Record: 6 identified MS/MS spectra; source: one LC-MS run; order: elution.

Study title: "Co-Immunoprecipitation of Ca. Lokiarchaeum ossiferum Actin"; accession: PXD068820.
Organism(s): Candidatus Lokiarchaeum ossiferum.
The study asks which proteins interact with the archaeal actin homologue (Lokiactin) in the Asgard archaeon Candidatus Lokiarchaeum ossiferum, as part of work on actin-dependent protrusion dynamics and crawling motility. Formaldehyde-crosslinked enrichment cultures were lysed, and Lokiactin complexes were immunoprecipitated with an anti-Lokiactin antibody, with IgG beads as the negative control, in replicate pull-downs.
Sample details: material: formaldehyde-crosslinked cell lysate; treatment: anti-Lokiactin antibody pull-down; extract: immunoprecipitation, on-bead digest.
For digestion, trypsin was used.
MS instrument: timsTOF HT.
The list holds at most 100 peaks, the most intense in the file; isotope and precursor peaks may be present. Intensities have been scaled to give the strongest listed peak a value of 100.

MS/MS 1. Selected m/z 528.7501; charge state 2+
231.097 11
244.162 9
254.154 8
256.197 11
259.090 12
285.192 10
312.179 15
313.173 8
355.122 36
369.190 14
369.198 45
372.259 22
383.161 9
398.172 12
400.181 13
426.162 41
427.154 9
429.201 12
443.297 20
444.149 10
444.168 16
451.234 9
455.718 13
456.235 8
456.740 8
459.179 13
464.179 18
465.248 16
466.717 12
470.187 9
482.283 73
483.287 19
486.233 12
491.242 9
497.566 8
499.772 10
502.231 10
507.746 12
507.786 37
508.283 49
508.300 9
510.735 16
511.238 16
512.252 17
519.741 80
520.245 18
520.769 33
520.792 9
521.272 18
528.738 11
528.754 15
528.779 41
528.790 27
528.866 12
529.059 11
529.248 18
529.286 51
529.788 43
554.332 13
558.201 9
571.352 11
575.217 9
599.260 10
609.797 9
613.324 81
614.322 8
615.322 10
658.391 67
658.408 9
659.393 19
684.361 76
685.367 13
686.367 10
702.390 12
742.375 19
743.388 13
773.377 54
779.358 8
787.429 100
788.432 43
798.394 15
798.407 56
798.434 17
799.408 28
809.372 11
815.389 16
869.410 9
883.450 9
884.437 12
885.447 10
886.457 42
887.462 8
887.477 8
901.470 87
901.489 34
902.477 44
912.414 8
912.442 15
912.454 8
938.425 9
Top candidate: EENAMLGHR
How sure: 0.99
Theoretical neutral mass: 1055.4818 Da
Precursor error: +3.6 ppm
Neutral mass: 1055.486 Da
Fragment ions:
312.179 → y2
369.198 → y3
482.283 → y4
613.324 → y5
684.361 → y6
798.407 → y7
259.090 → b2
444.168 → b4
575.217 → b5
455.718 → y8-NH3²⁺
355.122 → b3-H2O
426.162 → b4-H2O
427.154 → b4-NH3
231.097 → a2
519.741 → p-H2O²⁺
483.287 → y4 13C
520.245 → p-H2O²⁺ 13C
614.322 → y5 13C
685.367 → y6 13C
686.367 → y6 13C2
799.408 → y7 13C

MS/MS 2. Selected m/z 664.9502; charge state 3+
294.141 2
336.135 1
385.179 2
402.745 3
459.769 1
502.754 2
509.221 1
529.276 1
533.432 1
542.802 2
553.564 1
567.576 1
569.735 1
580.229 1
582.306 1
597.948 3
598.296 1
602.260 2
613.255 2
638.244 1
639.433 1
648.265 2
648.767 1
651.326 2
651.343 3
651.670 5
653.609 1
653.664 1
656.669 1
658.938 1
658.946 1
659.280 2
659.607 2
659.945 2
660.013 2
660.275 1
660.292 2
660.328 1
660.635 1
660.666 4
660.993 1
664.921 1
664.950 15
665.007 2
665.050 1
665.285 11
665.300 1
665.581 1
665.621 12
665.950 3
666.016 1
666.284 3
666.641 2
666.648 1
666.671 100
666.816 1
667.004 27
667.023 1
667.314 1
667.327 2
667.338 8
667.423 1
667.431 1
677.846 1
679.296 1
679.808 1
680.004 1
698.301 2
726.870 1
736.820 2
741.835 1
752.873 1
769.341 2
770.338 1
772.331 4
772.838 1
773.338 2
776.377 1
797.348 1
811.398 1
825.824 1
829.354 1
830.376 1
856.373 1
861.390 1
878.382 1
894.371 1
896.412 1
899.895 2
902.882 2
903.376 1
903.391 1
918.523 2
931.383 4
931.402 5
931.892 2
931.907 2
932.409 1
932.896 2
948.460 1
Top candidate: MGFNADERSESATSESM[Oxidation]K
How sure: 0.90
Theoretical neutral mass: 1991.8201 Da
Precursor error: +4.4 ppm
Neutral mass: 1991.829 Da
Fragment ions:
698.301 → y6
769.341 → y7
385.179 → y7²⁺
856.373 → y8
679.296 → y12²⁺
736.820 → y13²⁺
772.331 → y14²⁺
829.354 → y15²⁺
902.882 → y16²⁺
602.260 → y16³⁺
931.402 → y17²⁺
336.135 → b3
648.265 → b12²⁺
580.229 → y5-NH3
797.348 → y15-CH4SO²⁺
894.371 → y16-NH3²⁺
658.946 → p-H2O³⁺
659.280 → p-NH3³⁺
664.950 → p³⁺
648.767 → b12²⁺ 13C
665.285 → p³⁺ 13C
665.621 → p³⁺ 13C2
665.950 → p³⁺ 13C3
770.338 → y7 13C
772.838 → y14²⁺ 13C
773.338 → y14²⁺ 13C2
903.376 → y16²⁺ 13C
903.391 → y16²⁺ 13C
931.907 → y17²⁺ 13C
932.409 → y17²⁺ 13C2

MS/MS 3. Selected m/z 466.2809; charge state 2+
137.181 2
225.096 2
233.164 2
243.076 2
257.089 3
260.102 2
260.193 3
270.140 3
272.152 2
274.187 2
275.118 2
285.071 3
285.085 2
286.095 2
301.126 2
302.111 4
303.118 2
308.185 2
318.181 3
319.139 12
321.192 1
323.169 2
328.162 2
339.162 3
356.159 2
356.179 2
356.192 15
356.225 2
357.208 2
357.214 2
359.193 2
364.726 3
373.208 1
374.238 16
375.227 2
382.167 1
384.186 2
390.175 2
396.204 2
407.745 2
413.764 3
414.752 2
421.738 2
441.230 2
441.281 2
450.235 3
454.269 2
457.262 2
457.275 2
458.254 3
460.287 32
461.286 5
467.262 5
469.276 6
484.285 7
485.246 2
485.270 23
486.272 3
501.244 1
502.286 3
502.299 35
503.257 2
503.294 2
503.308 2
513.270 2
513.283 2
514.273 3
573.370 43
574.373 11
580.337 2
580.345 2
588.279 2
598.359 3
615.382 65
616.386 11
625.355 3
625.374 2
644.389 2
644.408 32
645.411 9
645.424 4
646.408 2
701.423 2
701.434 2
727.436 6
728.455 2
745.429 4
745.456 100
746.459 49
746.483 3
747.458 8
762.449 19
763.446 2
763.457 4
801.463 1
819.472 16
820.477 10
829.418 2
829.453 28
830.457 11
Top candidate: SVTALSVVR
How sure: 0.99
Theoretical neutral mass: 930.5498 Da
Precursor error: -2.8 ppm
Neutral mass: 930.547 Da
Fragment ions:
274.187 → y2
460.287 → y4
573.370 → y5
644.408 → y6
745.456 → y7
359.193 → b4
356.225 → y3-NH3
413.764 → y8-H2O²⁺
454.269 → b5-H2O
457.275 → p-H2O²⁺
373.208 → int TALS
461.286 → y4 13C
574.373 → y5 13C
645.411 → y6 13C
646.408 → y6 13C2
746.459 → y7 13C
747.458 → y7 13C2

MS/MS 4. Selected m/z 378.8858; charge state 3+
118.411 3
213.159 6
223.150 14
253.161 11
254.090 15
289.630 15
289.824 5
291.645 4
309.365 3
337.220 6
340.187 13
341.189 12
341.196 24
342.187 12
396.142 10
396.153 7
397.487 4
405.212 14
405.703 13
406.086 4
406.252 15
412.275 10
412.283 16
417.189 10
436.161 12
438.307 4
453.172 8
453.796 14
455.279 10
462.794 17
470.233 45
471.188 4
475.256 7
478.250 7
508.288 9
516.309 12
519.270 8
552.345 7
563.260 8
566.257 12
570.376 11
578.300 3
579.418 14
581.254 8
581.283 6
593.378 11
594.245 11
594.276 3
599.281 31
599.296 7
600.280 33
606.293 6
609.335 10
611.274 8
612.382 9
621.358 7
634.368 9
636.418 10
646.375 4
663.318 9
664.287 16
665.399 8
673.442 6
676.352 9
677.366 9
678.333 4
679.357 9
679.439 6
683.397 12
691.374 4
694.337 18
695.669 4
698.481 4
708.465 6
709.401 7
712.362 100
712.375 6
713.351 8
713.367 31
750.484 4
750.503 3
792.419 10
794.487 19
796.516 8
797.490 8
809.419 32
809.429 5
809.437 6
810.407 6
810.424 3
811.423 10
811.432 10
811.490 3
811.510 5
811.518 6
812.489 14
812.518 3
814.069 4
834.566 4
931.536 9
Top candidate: IVLPIEEHGK
How sure: 0.99
Theoretical neutral mass: 1133.6445 Da
Precursor error: -7.8 ppm
Neutral mass: 1133.636 Da
Fragment ions:
341.196 → y3
470.233 → y4
599.281 → y5
712.362 → y6
809.419 → y7
405.212 → y7²⁺
213.159 → b2
931.536 → b8
340.187 → int PIE
396.153 → int EEH
453.172 → int EEHG
606.293 → int PIEEH
713.367 → y6 13C

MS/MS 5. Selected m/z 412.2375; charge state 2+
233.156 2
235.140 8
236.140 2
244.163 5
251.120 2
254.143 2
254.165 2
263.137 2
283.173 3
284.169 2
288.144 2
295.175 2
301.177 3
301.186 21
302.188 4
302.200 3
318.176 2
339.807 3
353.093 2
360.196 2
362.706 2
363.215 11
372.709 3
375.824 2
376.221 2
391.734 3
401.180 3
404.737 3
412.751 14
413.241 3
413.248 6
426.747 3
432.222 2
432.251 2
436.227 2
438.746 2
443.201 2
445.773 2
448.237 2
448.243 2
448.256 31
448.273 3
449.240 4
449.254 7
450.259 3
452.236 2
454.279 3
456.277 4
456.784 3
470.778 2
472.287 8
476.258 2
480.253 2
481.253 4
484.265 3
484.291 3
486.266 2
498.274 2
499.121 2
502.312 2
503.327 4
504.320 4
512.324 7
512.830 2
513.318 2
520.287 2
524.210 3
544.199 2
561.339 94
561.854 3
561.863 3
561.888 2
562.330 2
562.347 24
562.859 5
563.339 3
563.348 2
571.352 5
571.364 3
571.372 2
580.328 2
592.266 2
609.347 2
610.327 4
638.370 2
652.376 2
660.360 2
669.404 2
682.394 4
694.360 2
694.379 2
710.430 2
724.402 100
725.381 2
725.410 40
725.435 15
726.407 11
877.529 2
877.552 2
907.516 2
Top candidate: VYIFGPK
How sure: 0.98
Theoretical neutral mass: 822.4640 Da
Precursor error: -4.3 ppm
Neutral mass: 822.460 Da
Fragment ions:
244.163 → y2
301.186 → y3
448.256 → y4
561.339 → y5
724.402 → y6
362.706 → y6²⁺
263.137 → b2
376.221 → b3
283.173 → y3-H2O
235.140 → a2
236.140 → a2 13C
302.188 → y3 13C
725.410 → y6 13C
726.407 → y6 13C2

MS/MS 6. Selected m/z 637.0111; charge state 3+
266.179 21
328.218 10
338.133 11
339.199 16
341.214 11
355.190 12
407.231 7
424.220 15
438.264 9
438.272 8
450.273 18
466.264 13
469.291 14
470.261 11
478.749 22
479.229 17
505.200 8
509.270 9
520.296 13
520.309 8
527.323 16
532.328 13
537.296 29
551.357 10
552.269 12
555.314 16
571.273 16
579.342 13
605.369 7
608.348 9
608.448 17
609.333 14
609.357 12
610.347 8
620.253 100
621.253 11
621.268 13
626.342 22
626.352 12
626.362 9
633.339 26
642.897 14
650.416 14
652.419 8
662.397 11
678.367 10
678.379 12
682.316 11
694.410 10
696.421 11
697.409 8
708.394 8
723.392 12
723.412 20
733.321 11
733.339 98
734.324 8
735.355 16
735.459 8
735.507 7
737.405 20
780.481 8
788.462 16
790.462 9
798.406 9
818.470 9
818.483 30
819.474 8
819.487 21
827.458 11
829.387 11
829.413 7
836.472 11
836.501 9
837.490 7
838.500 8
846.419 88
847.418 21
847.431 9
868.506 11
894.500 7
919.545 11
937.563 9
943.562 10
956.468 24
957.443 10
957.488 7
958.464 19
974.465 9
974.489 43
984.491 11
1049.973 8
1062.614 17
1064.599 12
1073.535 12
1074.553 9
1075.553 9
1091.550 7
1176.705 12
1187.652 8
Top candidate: VGTPSIAPLVQLIDNDEK
How sure: 0.90
Theoretical neutral mass: 1908.0204 Da
Precursor error: -4.7 ppm
Neutral mass: 1908.011 Da
Fragment ions:
620.253 → y5
733.339 → y6
846.419 → y7
974.489 → y8
1073.535 → y9
555.314 → b6
626.352 → b7
723.412 → b8
836.501 → b9
1176.705 → b12
829.387 → y7-NH3
956.468 → y8-H2O
957.443 → y8-NH3
479.229 → y8-NH3²⁺
633.339 → y11-H2O²⁺
424.220 → b5-H2O
537.296 → b6-H2O
608.348 → b7-H2O
818.483 → b9-H2O
527.323 → a6
438.272 → int PLVQ
466.264 → int PSIAP
470.261 → int QLID
551.357 → int PLVQL
621.253 → y5 13C
819.487 → b9-H2O 13C
847.418 → y7 13C